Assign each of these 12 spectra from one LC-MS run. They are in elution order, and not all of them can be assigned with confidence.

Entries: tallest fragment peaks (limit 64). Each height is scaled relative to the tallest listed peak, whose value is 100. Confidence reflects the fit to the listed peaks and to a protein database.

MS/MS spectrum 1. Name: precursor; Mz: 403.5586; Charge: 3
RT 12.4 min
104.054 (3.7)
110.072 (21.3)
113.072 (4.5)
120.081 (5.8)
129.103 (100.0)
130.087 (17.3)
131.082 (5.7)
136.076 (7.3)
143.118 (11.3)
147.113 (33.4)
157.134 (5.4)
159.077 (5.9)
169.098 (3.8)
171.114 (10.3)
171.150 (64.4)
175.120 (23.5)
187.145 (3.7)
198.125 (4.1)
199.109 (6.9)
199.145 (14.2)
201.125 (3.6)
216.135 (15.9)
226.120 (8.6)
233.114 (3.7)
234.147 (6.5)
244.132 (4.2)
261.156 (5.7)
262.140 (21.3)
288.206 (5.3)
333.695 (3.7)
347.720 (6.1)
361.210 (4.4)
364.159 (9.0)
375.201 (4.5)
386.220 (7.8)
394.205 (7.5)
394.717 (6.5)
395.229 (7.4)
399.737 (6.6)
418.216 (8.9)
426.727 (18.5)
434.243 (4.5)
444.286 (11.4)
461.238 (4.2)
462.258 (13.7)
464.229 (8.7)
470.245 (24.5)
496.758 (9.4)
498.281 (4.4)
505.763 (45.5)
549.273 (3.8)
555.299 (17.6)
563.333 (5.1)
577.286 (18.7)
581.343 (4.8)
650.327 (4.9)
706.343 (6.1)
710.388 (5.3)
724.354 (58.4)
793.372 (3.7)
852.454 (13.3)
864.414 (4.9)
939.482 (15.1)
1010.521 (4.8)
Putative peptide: VVASKFDTVDK, probability 99%
Mods: none | Calculated monoisotopic mass: 1207.6449 Da | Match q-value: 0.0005 | From protein: S-layer protein (slp, Q6M088)
Peak annotations: 120.08 is imm. F | 129.10 is y1-H2O | 130.09 is y1-NH3 | 131.08 is internal AS-CO | 143.12 is internal VA-CO | 147.11 is y1 | 159.08 is internal AS | 171.11 is internal VA | 171.15 is a2 | 198.13 is internal SK-H2O | 199.15 is b2 | 201.13 is internal TV | 216.14 is internal SK | 244.13 is y2-H2O | 262.14 is y2 | 361.21 is y3 | 418.22 is y7-NH3++ | 426.73 is y7++ | 434.24 is internal ASKF | 461.24 is y8-H2O++ | 462.26 is y4 | 470.25 is y8++ | 496.76 is y9-H2O++ | 505.76 is y9++ | 555.30 is y10++ | 577.29 is y5 | 706.34 is y6-H2O | 724.35 is y6 | 852.45 is y7 | 939.48 is y8 | 1010.52 is y9

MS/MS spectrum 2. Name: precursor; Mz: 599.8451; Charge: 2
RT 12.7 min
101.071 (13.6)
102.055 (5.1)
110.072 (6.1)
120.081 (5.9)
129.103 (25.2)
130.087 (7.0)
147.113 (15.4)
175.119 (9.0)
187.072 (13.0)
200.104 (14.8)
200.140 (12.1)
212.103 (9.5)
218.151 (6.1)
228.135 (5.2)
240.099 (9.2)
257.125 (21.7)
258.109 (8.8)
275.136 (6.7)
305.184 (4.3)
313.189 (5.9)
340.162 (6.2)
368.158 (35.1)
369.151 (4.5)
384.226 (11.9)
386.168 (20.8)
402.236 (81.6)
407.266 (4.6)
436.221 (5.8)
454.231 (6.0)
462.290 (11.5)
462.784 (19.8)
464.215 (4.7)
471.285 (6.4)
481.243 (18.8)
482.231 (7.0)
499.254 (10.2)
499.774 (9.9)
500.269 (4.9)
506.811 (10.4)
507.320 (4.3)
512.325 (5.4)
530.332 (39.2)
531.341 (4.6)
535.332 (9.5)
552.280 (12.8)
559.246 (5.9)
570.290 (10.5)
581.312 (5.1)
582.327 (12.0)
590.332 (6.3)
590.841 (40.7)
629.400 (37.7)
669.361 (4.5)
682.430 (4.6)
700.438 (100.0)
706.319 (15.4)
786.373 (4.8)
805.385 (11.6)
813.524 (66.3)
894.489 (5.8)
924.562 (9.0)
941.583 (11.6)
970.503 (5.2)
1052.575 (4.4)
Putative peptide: EGAQLAVKPSAK, probability 99%
Mods: none | Calculated monoisotopic mass: 1197.6717 Da | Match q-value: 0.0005 | From protein: 5,10-methylenetetrahydromethanopterin reductase (mer, Q6M159)
Peak annotations: 101.07 is imm. Q | 102.06 is a1 | 129.10 is y1-H2O | 130.09 is y1-NH3 | 147.11 is y1 | 187.07 is b2 | 200.10 is internal AQ | 200.14 is y2-H2O | 218.15 is y2 | 240.10 is b3-H2O | 257.13 is internal GAQ | 258.11 is b3 | 305.18 is y3 | 313.19 is internal AQL | 368.16 is b4-H2O | 384.23 is y4-H2O | 386.17 is b4 | 402.24 is y4 | 407.27 is y8++ | 462.29 is y9-H2O++ | 462.78 is y9-NH3++ | 481.24 is b5-H2O | 482.23 is b5-NH3 | 499.25 is b5 | 506.81 is y10++ | 512.33 is y5-H2O | 530.33 is y5 | 535.33 is y11++ | 552.28 is b6-H2O | 570.29 is b6 | 590.84 is prec-H2O++ | 629.40 is y6 | 669.36 is b7 | 682.43 is y7-H2O | 700.44 is y7 | 813.52 is y8 | 924.56 is y9-NH3 | 941.58 is y9 | 1052.58 is b11

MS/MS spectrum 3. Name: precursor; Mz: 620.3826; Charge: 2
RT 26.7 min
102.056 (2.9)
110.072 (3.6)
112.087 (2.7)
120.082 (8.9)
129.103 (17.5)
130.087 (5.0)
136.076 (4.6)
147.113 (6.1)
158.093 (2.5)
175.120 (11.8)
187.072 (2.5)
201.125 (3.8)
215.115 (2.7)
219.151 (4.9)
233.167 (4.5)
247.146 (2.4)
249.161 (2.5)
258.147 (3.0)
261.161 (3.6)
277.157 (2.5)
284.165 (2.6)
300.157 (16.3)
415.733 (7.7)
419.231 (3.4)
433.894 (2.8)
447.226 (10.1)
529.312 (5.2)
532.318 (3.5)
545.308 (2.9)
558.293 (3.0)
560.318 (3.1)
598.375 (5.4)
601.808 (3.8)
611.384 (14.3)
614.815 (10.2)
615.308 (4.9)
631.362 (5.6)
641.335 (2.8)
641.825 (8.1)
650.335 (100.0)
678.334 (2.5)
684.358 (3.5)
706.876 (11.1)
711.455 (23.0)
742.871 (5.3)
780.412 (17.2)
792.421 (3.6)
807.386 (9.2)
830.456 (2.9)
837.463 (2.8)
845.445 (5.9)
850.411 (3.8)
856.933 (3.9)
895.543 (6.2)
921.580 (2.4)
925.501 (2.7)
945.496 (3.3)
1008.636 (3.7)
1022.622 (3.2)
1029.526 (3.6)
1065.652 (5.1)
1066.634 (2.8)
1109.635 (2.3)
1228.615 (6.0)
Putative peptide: LSTARPGIVIGR, probability 80%
Peak annotations: 112.09 is imm. R-NH3 | 158.09 is y1-NH3 | 175.12 is y1 | 201.13 is b2 | 215.12 is y2-NH3 | 284.17 is b3-H2O | 529.31 is b5 | 611.38 is prec-H2O++ | 711.46 is y7 | 895.54 is b9 | 1008.64 is b10 | 1022.62 is y10-NH3 | 1065.65 is b11

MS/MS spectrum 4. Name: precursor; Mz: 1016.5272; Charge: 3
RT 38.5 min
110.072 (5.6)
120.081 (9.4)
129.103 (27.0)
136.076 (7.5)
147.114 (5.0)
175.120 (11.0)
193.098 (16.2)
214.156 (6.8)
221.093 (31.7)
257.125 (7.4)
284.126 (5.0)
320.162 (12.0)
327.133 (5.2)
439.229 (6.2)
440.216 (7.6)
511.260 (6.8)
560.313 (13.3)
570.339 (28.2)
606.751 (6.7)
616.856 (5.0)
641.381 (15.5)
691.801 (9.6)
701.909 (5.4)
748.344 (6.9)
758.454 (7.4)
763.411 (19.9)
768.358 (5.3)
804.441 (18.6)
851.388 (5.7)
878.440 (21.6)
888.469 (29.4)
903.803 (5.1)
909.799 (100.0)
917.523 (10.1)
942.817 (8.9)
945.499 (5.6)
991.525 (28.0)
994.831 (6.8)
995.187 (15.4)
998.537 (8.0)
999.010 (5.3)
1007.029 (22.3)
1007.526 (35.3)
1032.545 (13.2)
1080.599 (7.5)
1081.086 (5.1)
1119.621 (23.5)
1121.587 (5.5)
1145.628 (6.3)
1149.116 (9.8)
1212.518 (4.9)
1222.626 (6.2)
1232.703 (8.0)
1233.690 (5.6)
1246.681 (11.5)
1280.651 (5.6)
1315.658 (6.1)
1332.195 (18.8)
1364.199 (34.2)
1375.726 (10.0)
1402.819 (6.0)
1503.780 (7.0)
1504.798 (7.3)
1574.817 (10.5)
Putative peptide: GYVPADM(+15.99)HEGLSEEIGLIKLDASFSPVR picked at isotope +1, probability 90%; else GYVPADMH(+15.99)EGLSEEIGLIKLDASFSPVR picked at isotope +1, probability 5%
Mods: oxidation on M7 | Calculated monoisotopic mass: 3045.5117 Da | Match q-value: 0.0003 | From protein: DNA-directed RNA polymerase subunit alpha (rpoA, Q72CF4)
Peak annotations for the leading candidate: 110.07 is imm. H | 120.08 is imm. F | 136.08 is imm. Y | 175.12 is y1 | 193.10 is a2 | 221.09 is b2 | 284.13 is internal PAD | 320.16 is b3 | 560.31 is y10++ | 616.86 is y11++ | 701.91 is y13++ | 758.45 is y14++ | 763.41 is y7 | 878.44 is y8 | 909.80 is y25+++ | 942.82 is y26+++ | 991.53 is y9 | 1119.62 is y10 | 1149.12 is y21++ | 1222.63 is y22++ | 1232.70 is y11 | 1315.66 is y24++ | 1332.20 is y25-CH4SO++ | 1364.20 is y25++ | 1402.82 is y13

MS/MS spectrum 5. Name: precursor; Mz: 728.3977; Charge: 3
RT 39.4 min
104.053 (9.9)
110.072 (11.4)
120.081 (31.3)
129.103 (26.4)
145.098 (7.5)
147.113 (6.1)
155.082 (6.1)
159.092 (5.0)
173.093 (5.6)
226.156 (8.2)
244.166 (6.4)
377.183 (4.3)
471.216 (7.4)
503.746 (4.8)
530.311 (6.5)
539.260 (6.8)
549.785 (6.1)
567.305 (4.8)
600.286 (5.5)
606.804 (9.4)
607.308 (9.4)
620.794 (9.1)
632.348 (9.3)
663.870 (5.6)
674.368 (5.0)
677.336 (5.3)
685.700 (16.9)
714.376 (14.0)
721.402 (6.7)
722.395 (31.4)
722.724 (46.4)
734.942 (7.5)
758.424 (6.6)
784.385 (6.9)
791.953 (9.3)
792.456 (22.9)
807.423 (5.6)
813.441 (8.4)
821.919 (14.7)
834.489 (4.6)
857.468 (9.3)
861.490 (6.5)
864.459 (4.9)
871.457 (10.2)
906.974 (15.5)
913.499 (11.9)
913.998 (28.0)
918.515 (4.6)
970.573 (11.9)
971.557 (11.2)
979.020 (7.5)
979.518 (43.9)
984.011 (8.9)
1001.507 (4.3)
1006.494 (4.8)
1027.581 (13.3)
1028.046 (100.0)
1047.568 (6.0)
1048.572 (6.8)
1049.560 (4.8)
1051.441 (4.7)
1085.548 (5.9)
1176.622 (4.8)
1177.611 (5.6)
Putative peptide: unidentified

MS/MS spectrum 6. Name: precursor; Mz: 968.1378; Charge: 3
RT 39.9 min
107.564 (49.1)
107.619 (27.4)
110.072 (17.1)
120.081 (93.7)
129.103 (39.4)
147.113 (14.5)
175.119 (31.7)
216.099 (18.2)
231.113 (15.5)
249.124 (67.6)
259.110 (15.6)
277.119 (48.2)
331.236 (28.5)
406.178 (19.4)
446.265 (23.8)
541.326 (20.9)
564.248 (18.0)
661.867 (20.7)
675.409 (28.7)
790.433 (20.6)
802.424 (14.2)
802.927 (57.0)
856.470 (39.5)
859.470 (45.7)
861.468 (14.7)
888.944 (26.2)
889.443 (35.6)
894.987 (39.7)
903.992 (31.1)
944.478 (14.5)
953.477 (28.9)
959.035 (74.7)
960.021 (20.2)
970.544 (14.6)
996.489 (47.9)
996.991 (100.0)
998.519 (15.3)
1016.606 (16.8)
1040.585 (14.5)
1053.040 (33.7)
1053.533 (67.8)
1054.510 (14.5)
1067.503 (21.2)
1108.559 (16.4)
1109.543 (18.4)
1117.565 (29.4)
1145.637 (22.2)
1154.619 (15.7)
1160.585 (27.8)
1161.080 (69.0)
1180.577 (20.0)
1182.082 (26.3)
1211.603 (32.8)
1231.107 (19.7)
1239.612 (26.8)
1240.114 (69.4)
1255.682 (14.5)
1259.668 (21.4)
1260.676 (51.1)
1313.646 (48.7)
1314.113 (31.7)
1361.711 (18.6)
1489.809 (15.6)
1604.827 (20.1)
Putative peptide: EFFGTSQLSQ(+0.98)FMDQTNALSEVTHKR, probability 40%; else EFFGTSQ(+0.98)LSQFMDQTNALSEVTHKR, probability 20%; else EFFGTSQLSQFMDQ(+0.98)TNALSEVTHKR, probability 15%; else EFFGTSQLSQFMDQTNALSEVTHKR picked at isotope +1, probability 5%
From protein: DNA-directed RNA polymerase subunit beta (rpoB, Q727C7)
Peak annotations for the leading candidate: 110.07 is imm. H | 120.08 is imm. F | 175.12 is y1 | 216.10 is internal SQ | 249.12 is a2 | 259.11 is b2-H2O | 277.12 is b2 | 406.18 is b3-H2O | 541.33 is y4 | 564.25 is b5-H2O | 856.47 is y7 | 888.94 is y15++ | 889.44 is y15++ 13C | 944.48 is y16-H2O++ | 953.48 is y16++ | 996.99 is y17++ | 1040.59 is y9 | 1053.53 is y18++ | 1108.56 is y19-H2O++ | 1117.57 is y19++ | 1154.62 is y10 | 1161.08 is y20++ | 1211.60 is y21++ | 1231.11 is y22-H2O++ | 1240.11 is y22++ | 1255.68 is y11 | 1313.65 is y23++

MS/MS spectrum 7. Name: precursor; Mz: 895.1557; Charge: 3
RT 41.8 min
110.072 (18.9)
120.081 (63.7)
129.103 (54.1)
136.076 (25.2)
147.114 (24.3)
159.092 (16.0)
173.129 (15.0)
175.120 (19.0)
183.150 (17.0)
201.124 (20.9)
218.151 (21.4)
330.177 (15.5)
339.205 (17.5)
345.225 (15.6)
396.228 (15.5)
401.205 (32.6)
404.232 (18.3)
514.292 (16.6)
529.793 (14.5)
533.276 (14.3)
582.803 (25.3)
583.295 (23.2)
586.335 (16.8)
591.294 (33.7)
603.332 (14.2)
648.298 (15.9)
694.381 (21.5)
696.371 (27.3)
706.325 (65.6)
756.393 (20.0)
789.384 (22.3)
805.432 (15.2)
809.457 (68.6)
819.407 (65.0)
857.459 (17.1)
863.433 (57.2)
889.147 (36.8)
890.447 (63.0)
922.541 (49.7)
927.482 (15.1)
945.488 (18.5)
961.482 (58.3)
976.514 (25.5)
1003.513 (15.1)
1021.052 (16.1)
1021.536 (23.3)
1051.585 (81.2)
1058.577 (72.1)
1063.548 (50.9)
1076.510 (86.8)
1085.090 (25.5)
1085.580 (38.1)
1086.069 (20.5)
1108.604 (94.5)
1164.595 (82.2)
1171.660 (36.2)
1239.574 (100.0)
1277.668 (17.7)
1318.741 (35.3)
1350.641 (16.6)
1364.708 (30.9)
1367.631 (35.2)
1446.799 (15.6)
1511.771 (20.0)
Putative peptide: LSEALKDSTLIFSITSLSKDEWAK picked at isotope +1, probability 99%
Mods: none | Calculated monoisotopic mass: 2681.4164 Da | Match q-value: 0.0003 | From protein: GH3 auxin-responsive promoter (MMP0458, Q6M015)
Peak annotations: 120.08 is imm. F | 129.10 is y1-H2O | 147.11 is y1 | 159.09 is imm. W | 173.13 is a2 | 201.12 is b2 | 218.15 is y2 | 401.21 is b4 | 404.23 is y3 | 514.29 is b5 | 529.79 is b10++ | 533.28 is y4 | 582.80 is y10++ | 586.34 is b11++ | 648.30 is y5 | 694.38 is b13-H2O++ | 756.39 is y13++ | 863.43 is y7 | 889.15 is prec-NH3+++ | 927.48 is b9-H2O | 945.49 is b9 | 976.51 is y8 | 1058.58 is b10 | 1063.55 is y9 | 1085.09 is y19++ | 1164.60 is y10 | 1171.66 is b11 | 1277.67 is y11 | 1318.74 is b12 | 1364.71 is y12 | 1511.77 is y13

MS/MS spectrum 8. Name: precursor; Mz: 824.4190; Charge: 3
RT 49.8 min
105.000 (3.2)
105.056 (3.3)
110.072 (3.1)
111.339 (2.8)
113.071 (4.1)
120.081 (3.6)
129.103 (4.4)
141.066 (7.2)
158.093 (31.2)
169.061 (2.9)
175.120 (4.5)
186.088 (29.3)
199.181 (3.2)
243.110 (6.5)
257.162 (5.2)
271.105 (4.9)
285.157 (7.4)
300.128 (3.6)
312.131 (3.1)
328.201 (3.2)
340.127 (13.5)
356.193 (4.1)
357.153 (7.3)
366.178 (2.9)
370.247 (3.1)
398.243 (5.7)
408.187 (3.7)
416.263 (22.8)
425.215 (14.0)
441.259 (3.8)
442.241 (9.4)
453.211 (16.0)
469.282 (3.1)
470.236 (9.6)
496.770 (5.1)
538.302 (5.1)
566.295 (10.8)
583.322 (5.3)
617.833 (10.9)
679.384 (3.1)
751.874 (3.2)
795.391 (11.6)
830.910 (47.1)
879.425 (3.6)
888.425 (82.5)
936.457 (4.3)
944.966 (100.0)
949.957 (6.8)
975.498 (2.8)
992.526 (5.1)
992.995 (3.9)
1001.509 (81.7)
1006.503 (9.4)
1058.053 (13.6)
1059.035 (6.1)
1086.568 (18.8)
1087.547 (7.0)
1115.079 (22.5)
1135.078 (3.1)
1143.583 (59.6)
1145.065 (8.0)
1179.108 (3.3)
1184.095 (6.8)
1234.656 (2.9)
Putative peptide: NAGGGLLLDASH(+15.99)DLEAAYRDLGAR, probability 75%
Peak annotations: 110.07 is imm. H | 158.09 is a2 | 169.06 is b2-NH3 | 175.12 is y1 | 186.09 is b2 | 243.11 is b3 | 285.16 is internal GGGL | 300.13 is b4 | 312.13 is internal ASH(+15.99) | 340.13 is b5-NH3 | 357.15 is b5 | 416.26 is y4 | 442.24 is a6 | 453.21 is b6-NH3 | 470.24 is b6 | 496.77 is y9++ | 566.30 is b7-NH3 | 583.32 is b7 | 617.83 is y11++ | 679.38 is b8-NH3 | 751.87 is y13++ | 795.39 is y14++ | 830.91 is y15++ | 879.43 is y16-H2O++ | 888.43 is y16++ | 936.46 is y17-NH3++ | 944.97 is y17++ | 975.50 is y9-NH3 | 992.53 is y9 | 993.00 is y18-NH3++ | 1001.51 is y18++ | 1058.05 is y19++ | 1086.57 is y20++ | 1115.08 is y21++ | 1135.08 is y22-NH3++ | 1143.58 is y22++ | 1179.11 is y23++ | 1234.66 is y11

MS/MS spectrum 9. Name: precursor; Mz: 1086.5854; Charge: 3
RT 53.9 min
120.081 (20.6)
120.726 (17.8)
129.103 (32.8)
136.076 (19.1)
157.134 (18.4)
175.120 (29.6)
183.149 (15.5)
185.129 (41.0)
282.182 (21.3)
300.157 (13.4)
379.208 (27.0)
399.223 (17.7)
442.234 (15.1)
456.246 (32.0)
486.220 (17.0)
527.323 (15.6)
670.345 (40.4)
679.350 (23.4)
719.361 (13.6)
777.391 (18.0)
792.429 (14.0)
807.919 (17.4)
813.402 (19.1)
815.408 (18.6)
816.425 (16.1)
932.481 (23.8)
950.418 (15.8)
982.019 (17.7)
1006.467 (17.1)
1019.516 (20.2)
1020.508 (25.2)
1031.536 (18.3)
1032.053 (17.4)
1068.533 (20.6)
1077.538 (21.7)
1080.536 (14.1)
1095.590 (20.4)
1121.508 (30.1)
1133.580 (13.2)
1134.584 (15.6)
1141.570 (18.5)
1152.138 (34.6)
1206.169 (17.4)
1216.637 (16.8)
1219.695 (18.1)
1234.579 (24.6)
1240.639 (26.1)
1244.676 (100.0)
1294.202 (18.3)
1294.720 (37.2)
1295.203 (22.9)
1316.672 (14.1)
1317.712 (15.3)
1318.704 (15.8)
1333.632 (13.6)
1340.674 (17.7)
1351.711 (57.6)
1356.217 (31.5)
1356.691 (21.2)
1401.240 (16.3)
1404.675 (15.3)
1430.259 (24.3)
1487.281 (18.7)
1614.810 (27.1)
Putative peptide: IAVDGVDVGQLQVVTVSDLEGLEKLGGNLYR picked at isotope +1, probability 99%
Mods: none | Calculated monoisotopic mass: 3255.7351 Da | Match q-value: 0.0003 | From protein: Flagellar basal-body rod protein, putative (DVU_0512, Q72EQ7)
Peak annotations: 136.08 is imm. Y | 157.13 is a2 | 175.12 is y1 | 185.13 is b2 | 300.16 is internal LEG | 399.22 is b4 | 456.25 is b5 | 670.35 is b7 | 679.35 is y6 | 792.43 is y7 | 932.48 is y17++ | 982.02 is y18++ | 1095.59 is y20++ | 1152.14 is y21++ | 1219.70 is y11 | 1244.68 is y23++ | 1294.20 is y24++ | 1294.72 is b13 | 1351.71 is y25++ | 1401.24 is y26++ | 1487.28 is y28++

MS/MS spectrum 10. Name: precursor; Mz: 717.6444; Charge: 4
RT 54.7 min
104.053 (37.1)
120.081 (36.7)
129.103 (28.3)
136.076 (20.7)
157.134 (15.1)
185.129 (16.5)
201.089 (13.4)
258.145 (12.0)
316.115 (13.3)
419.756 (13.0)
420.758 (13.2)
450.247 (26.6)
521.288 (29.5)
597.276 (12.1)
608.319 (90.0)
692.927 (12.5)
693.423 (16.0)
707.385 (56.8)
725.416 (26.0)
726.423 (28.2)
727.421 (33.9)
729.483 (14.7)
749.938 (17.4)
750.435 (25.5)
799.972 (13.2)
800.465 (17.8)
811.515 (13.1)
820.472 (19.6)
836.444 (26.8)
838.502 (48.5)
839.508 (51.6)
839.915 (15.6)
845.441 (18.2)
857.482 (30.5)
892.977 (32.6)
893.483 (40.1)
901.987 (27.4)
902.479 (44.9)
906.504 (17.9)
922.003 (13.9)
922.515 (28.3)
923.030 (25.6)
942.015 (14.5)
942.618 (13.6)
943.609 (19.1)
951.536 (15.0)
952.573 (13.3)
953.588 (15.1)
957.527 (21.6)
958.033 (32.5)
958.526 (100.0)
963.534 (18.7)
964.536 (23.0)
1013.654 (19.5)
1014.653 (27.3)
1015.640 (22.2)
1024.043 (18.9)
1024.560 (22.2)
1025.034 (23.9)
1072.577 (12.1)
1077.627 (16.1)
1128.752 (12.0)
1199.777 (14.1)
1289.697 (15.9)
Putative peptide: VVDHLITNFHLPESSLLMLVSAFAGR picked at isotope +1, probability 90%
Mods: none | Calculated monoisotopic mass: 2865.5211 Da | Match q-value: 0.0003 | From protein: S-adenosylmethionine:tRNA ribosyltransferase-isomerase (queA, Q725S3)
Peak annotations: 104.05 is imm. M | 120.08 is imm. F | 258.15 is internal VSA | 450.25 is y4 | 521.29 is y5 | 608.32 is y6 | 707.39 is y7 | 820.47 is y8 | 836.44 is b15-H2O++ | 845.44 is b15++ | 892.98 is b16-H2O++ | 893.48 is b16-NH3++ | 901.99 is b16++ | 958.53 is b17++ | 1024.04 is b18++ | 1289.70 is b11

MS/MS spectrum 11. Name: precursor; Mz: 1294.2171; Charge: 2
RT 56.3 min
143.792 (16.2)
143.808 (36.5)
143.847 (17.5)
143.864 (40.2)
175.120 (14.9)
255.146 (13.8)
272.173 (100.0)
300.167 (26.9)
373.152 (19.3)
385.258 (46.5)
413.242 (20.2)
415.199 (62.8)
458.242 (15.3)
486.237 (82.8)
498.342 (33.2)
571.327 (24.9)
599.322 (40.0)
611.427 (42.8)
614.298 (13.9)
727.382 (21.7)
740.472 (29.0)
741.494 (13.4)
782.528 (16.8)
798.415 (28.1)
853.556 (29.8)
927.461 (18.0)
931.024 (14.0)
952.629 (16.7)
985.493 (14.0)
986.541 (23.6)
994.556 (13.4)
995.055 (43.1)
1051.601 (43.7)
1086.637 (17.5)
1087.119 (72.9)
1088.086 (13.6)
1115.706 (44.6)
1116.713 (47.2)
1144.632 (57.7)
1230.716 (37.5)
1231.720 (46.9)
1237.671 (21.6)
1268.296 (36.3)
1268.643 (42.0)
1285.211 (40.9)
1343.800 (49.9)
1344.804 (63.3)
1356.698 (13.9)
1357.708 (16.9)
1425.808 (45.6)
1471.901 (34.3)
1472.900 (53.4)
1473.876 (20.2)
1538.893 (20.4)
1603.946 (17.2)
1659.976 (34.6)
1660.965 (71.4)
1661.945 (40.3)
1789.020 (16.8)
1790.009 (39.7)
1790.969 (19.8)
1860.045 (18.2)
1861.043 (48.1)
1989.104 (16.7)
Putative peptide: LWDALQAEGMKLDYVIEILLPR picked at isotope +1, probability 99%
Mods: none | Calculated monoisotopic mass: 2585.3927 Da | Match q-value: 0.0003 | From protein: Adenylate kinase (adk, Q72AR0)
Peak annotations: 175.12 is y1 | 255.15 is y2-NH3 | 272.17 is y2 | 373.15 is internal WDA | 385.26 is y3 | 415.20 is b3 | 458.24 is a4 | 486.24 is b4 | 498.34 is y4 | 571.33 is a5 | 599.32 is b5 | 611.43 is y5 | 727.38 is b6 | 740.47 is y6 | 798.42 is b7 | 853.56 is y7 | 927.46 is b8 | 952.63 is y8 | 994.56 is y17++ | 995.06 is y17++ 13C | 1230.72 is y10 | 1231.72 is y10 13C | 1285.21 is prec-NH3++ | 1343.80 is y11 | 1344.80 is y11 13C | 1356.70 is b12 | 1357.71 is b12 13C | 1471.90 is y12 | 1472.90 is y12 13C | 1659.98 is y14 | 1660.97 is y14 13C | 1789.02 is y15 | 1790.01 is y15 13C | 1860.05 is y16 | 1861.04 is y16 13C

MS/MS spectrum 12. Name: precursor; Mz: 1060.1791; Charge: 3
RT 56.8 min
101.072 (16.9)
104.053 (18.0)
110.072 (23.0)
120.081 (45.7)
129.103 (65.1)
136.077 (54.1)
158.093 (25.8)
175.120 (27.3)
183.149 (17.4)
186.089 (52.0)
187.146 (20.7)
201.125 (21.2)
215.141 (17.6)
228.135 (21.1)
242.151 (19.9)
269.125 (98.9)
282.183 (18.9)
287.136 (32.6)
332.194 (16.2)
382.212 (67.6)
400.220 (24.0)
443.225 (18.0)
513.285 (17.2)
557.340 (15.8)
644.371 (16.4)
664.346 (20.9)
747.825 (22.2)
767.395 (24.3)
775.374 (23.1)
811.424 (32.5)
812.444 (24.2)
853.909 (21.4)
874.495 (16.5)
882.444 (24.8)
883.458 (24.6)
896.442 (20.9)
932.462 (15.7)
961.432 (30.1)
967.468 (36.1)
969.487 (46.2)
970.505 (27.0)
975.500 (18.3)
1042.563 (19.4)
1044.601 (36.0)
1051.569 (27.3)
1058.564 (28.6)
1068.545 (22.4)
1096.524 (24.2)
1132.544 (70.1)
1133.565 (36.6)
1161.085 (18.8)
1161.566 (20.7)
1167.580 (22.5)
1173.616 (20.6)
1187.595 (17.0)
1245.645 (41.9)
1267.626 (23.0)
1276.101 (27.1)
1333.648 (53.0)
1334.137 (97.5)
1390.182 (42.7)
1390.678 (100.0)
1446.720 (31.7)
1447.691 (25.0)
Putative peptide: NATIIDDDADLDEAVLQVLYSAFGFQGQK with a sodium ion in place of a proton (+21.982 Da) (unlocalised), probability 40%
Peak annotations: 101.07 is imm. Q | 120.08 is imm. F | 129.10 is y1-H2O | 136.08 is imm. Y | 158.09 is a2 | 186.09 is b2 | 269.13 is b3-H2O | 287.14 is b3 | 332.19 is y3 | 382.21 is b4-H2O | 400.22 is b4 | 443.23 is y4-NH3 | 664.35 is y6 | 811.42 is y7 | 882.44 is y8 | 969.49 is y9 | 1132.54 is y10 | 1161.09 is y21++ | 1245.65 is y11 | 1276.10 is y23++ | 1333.65 is y24++ | 1390.18 is y25++ | 1390.68 is y25++ 13C | 1446.72 is y26++

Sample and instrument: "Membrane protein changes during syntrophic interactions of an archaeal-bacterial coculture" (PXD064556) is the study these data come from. Species listed for the study: Nitratidesulfovibrio vulgaris str. Hildenborough and Methanococcus maripaludis S2. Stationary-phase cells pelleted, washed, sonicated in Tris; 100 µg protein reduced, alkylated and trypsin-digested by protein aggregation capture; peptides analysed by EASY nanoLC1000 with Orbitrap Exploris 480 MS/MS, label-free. Experimental condition: material: whole cells; medium: CCMA medium, anaerobic, 37 °C; time: stationary phase. The sample was digested using trypsin. Instrument = Orbitrap Exploris 480; fragmentation = HCD.